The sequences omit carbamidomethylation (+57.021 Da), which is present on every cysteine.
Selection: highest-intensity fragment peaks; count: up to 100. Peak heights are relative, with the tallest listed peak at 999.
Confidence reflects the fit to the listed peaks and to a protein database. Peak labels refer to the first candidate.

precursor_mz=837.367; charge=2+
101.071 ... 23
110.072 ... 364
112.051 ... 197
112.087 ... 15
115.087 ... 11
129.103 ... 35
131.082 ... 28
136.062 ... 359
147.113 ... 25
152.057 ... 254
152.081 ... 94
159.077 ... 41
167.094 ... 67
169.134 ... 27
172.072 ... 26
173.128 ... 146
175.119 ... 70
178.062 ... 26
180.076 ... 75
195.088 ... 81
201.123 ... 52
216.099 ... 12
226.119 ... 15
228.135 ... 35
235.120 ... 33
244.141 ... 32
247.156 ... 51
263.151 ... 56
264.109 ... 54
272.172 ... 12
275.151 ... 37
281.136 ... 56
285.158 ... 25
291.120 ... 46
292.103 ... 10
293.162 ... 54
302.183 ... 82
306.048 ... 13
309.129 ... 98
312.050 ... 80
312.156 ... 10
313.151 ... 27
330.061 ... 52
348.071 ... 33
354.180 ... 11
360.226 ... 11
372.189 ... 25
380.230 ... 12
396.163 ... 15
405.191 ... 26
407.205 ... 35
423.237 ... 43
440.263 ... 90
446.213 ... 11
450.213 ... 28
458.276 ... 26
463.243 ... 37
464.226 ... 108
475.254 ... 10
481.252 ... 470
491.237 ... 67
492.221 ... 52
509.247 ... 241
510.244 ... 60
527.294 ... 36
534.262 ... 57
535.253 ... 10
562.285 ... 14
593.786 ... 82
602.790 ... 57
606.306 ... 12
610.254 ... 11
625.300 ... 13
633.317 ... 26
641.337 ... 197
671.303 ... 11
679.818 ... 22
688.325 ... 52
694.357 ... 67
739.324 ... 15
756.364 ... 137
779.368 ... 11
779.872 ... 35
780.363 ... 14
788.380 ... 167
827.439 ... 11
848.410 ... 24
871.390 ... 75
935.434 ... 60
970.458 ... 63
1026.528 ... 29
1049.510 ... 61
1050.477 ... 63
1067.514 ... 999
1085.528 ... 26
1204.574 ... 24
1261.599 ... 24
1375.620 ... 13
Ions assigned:
m/z 175.119: y1+ +R
m/z 458.276: y4+ +PVS
m/z 739.324: y6+ +NS(+79.97)
m/z 201.123: b2+ +SI
m/z 372.189: b4+ +NG
m/z 509.247: b5+ +H
m/z 606.306: b6+ +P
m/z 935.434: b9+ +VDD
m/z 244.141: y2-H2O+
m/z 440.263: y4-H2O+
m/z 527.294: y5-H3PO4+
m/z 641.337: y6-H3PO4+
m/z 756.364: y7-H3PO4+
m/z 871.390: y8-H3PO4+
m/z 970.458: y9-H3PO4+
m/z 1067.514: y10-H3PO4+
m/z 534.262: y10-H3PO4++
m/z 1204.574: y11-H3PO4+
m/z 602.790: y11-H3PO4++
m/z 1261.599: y12-H3PO4+
m/z 671.303: y12-H2O++
m/z 1375.620: y13-H3PO4+
m/z 354.180: b4-H2O+
m/z 491.237: b5-H2O+
m/z 492.221: b5-NH3+
m/z 688.325: b7-NH3+
m/z 173.128: a2+
m/z 481.252: a5+
m/z 788.380: precursor-H3PO4++
m/z 167.094: int. GH-CO
m/z 172.072: int. NG
m/z 195.088: int. GH
m/z 228.135: int. IN
m/z 235.120: int. HP
m/z 285.158: int. ING
m/z 309.129: int. NGH
m/z 312.156: int. PVD
m/z 110.072: immonium H
m/z 112.087: immonium R-NH3
m/z 510.244: b5+ isotope
Peptide call: SINGHPVDDNS(+79.97)PVSR
Match confidence: tentative, 55%
Close rivals: SINGHPVDDNSPVS(+79.97)R, tentative, 40%
Neutral mass: 1672.719 Da

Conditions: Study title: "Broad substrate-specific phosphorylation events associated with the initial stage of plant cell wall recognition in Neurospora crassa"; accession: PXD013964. Source organism: Neurospora crassa. Recorded for this sample: strain: FGSC 2489; genotype: wild type; medium: Vogel's salts, pre-grown on 2% sucrose; treatment: D-xylose; dose: 2 mM; time: 2 minute; extract: IMAC phosphopeptide enrichment. Spectra were acquired on Q Exactive.